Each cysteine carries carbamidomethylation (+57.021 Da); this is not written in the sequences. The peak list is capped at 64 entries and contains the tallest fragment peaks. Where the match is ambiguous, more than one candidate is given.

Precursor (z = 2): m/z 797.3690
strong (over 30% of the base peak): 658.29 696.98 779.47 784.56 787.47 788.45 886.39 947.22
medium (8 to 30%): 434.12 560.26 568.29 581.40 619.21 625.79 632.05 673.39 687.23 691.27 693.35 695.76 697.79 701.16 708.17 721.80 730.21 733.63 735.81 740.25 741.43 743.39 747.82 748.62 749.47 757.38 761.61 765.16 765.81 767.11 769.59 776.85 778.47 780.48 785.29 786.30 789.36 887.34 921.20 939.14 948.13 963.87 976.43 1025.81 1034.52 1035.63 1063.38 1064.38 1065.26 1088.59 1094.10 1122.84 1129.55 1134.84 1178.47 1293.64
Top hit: YDWNEVNIADAAGR, good, 85%
Chemical formula: C69H100N20O24; Precursor error: +0.9 ppm; Intensity explained: 23%; Source protein: Chitin-binding type-4 domain-containing protein (KP509_24G052800, A0A8T2RXV6); Position in protein: 63-76; Observed mass: 1592.723 Da; Peptide ends: one end was not made by the enzyme; Residues the ladder does not order: Y1-D2, N4-E5, A9-R14
Assigned peaks: 560.26 is y6 | 673.39 is y7 +I | 787.47 is y8 +N | 886.39 is y9 +V | 1129.55 is y11 +NE | 658.29 is y12++ +W | 708.17 is b5 | 1034.52 is b8 +VNI | 691.27 is b5-NH3 | 887.34 is y9 isotope | 1035.63 is b8 isotope

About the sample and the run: Organism(s): Ceratopteris richardii. Digestion protease: trypsin. The spectra were recorded on Orbitrap Fusion. The fragment scans are low resolution (about ±0.5 m/z).